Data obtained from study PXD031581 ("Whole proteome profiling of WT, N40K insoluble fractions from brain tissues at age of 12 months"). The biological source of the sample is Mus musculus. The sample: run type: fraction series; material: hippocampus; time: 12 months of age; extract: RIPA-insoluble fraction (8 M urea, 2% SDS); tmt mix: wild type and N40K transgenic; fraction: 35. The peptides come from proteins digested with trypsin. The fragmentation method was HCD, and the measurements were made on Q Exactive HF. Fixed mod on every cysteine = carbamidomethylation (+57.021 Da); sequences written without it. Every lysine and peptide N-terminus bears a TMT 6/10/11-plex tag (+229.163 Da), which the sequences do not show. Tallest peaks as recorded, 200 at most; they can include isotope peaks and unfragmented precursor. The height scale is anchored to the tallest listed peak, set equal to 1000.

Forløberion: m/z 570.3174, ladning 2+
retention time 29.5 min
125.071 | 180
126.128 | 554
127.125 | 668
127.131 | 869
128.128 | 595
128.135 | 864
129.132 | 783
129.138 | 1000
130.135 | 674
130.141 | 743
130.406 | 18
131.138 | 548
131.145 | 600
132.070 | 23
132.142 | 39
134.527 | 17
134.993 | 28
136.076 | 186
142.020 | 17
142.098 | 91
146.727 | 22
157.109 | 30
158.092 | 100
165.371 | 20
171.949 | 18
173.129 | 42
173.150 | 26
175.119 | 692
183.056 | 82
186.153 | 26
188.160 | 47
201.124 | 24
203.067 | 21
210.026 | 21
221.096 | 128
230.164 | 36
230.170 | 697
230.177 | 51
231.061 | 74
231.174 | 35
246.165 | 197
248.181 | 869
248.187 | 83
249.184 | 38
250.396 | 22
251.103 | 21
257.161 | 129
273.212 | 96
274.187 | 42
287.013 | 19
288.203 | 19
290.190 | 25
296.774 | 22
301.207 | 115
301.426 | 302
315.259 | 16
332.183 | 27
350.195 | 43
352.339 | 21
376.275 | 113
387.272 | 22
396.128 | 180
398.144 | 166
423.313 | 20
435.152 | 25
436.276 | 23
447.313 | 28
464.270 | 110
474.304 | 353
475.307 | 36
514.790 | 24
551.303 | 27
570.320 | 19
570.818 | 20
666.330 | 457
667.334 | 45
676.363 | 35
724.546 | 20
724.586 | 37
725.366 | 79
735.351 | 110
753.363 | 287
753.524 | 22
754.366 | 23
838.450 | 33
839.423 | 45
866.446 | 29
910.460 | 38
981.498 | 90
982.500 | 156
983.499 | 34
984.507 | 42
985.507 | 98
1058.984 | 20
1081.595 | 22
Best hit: AYSN(deam)SIVR
Estimated probability: 99%
Also possible: n/a
Modifications: deamidation on N4; Chemical formula: C47[13C]4H83N12[15N]O16; Calculated mass: 1138.6185 Da; Bond coverage: 7 of 7
Fragment annotation: 129.138 -> reporter | 127.131 -> reporter | 128.135 -> reporter | 129.132 -> reporter | 130.141 -> reporter | 230.170 -> intact tag | 175.119 -> y1 | 130.135 -> reporter | 127.125 -> reporter | 131.145 -> reporter | 128.128 -> reporter | 126.128 -> reporter | 131.138 -> reporter | 666.330 -> b4 | 474.304 -> y4 | 753.363 -> b5 | 136.076 -> Imm-Y | 257.161 -> y2-NH3 | 301.207 -> b1 | 464.270 -> b2 | 735.351 -> b5-H2O | 158.092 -> y1-NH3 | 273.212 -> a1 | 725.366 -> a5 | 667.334 -> b4 isotope | 839.423 -> y7 | 274.187 -> y2 | 132.142 -> reporter isotope | 475.307 -> y4 isotope | 676.363 -> y6 | 231.174 -> intact tag isotope | 838.450 -> a6 | 157.109 -> y1-H2O | 866.446 -> b6 | 551.303 -> b3 | 436.276 -> a2 | 754.366 -> b5 isotope | 387.272 -> y3 | 570.818 -> precursor 2+ isotope | 570.320 -> precursor 2+